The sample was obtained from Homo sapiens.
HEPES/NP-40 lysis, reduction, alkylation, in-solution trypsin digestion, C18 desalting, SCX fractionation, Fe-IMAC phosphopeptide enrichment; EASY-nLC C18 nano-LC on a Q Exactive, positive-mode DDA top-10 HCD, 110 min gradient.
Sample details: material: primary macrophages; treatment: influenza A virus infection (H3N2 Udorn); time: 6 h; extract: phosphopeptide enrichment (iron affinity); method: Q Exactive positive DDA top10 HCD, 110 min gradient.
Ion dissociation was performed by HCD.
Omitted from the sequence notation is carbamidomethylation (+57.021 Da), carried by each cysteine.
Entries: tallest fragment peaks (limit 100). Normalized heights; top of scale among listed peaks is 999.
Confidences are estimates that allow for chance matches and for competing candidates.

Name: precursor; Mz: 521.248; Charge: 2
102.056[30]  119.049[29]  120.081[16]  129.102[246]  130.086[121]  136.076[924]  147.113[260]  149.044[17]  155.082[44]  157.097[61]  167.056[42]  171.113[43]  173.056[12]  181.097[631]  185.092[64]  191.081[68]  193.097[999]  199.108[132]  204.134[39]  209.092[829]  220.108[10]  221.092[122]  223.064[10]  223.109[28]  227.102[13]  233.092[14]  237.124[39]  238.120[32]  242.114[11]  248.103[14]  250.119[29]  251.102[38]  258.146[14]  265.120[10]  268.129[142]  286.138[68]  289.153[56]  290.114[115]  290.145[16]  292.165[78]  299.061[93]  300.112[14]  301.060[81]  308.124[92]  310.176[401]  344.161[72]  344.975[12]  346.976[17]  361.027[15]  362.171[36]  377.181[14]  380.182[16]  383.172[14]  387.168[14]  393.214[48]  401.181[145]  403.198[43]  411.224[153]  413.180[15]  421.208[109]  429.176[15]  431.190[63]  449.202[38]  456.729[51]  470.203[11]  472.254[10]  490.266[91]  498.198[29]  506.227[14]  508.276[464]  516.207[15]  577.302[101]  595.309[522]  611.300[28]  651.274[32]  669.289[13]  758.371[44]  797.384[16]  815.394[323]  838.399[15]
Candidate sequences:
- EPGYSPTYK, 99%
Modifications: none
Chemical formula: C48H68N10O16
Calculated mass: 1040.4815 Da
Share of listed intensity explained: 79%
Cleavages seen: 8 of 8
Protein: Cathepsin B (CTSB, P07858)
Organism: Homo sapiens
Order not shown by the fragments: none
Fragment assignments: 102.056 (a1) | 129.102 (y1-18) | 130.086 (y1-17) | 136.076 (immonium Y) | 147.113 (y1) | 155.082 (PG internal) | 157.097 (SP-28 internal) | 185.092 (SP internal) | 193.097 (GY-28 internal) | 199.108 (a2) | 209.092 (b2-18) | 221.092 (GY internal) | 223.109 (YS-28 internal) | 227.102 (b2) | 233.092 (YS-18 internal) | 237.124 (TY-28 internal) | 251.102 (YS internal) | 265.120 (TY internal) | 268.129 (SPT-18 internal) | 286.138 (SPT internal) | 289.153 (y5-18^2+) | 290.114 (GYS-18 internal) | 292.165 (y2-18) | 308.124 (GYS internal) | 310.176 (y2) | 344.161 (PTY-18 internal) | 362.171 (PTY internal) | 393.214 (y3-18) | 411.224 (y3) | 429.176 (b4-18) | 449.202 (YSPT internal) | 456.729 (y8^2+) | 490.266 (y4-18) | 508.276 (y4) | 516.207 (b5-18) | 577.302 (y5-18) | 595.309 (y5) | 758.371 (y6) | 797.384 (y7-18) | 815.394 (y7)